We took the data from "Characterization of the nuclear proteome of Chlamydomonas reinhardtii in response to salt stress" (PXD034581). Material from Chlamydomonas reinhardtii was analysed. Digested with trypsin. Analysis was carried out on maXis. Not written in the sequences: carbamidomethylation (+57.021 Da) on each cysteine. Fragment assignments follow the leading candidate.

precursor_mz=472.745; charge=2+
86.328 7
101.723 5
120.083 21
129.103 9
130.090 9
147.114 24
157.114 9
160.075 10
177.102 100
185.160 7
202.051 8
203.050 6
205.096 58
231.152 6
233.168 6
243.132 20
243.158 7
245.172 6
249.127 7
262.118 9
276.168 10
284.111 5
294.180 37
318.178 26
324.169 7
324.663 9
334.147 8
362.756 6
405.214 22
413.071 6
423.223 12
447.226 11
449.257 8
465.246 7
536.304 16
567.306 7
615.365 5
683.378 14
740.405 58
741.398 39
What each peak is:
177.102  a2
740.405  y6
205.096  b2
294.180  y2
318.178  int. GFI
147.114  y1
405.214  y3-H2O
120.083  Imm-F
243.132  int. IE
536.304  y4
683.378  y5
423.223  y3
447.226  int. GFIE
276.168  y2-H2O
129.103  y1-H2O
262.118  b3
465.246  int. FGFI
Putative IDs:
1. GFGFIEFK, probability 99%
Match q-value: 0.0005 | From protein: Uncharacterized protein (CHLRE_13g586916v5, A8HUN2) | Protein's organism: Chlamydomonas reinhardtii | Stretches of unproven order: G1-F2